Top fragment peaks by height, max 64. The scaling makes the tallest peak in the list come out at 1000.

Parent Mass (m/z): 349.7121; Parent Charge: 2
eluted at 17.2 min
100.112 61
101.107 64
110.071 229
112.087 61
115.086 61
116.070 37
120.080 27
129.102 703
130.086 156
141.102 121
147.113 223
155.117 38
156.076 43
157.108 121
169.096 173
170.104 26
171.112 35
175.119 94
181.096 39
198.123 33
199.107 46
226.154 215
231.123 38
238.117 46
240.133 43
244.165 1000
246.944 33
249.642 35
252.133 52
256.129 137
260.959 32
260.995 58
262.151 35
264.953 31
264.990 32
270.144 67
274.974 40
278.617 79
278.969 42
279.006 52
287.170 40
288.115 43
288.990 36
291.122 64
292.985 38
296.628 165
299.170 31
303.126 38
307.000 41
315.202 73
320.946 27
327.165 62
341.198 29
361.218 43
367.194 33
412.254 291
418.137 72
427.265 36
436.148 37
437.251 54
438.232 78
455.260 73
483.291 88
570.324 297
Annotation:
a_1: 101.107
y_1-H2O: 129.102
y_1-NH3: 130.086
internal AP-CO: 141.102
y_1: 147.113
internal AP: 169.096
b_2-H2O: 198.123
b_2-NH3: 199.107
y_2-H2O: 226.154
internal SAP-H2O: 238.117
internal APA: 240.133
y_2: 244.165
internal SAP: 256.129
b_3-NH3: 270.144
b_3: 287.170
y_3: 315.202
internal SAPA: 327.165
parent-NH3++: 341.198
b_4-NH3: 367.194
y_4: 412.254
a_5: 427.265
b_5-H2O: 437.251
b_5-NH3: 438.232
b_5: 455.260
y_5: 483.291
y_6: 570.324
Candidates:
* KSAPAPK, 99%
Modifications: none | Chemical formula: C31H55N9O9 | Intensity explained: 67% | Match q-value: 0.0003 | Termini: one end was not made by the enzyme

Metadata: Organisms in this study: Mycobacterium tuberculosis and Homo sapiens. Sample details: extract: FASP tryptic digest. The protein sample was treated with trypsin for digestion. Data were collected with HCD fragmentation on Q Exactive.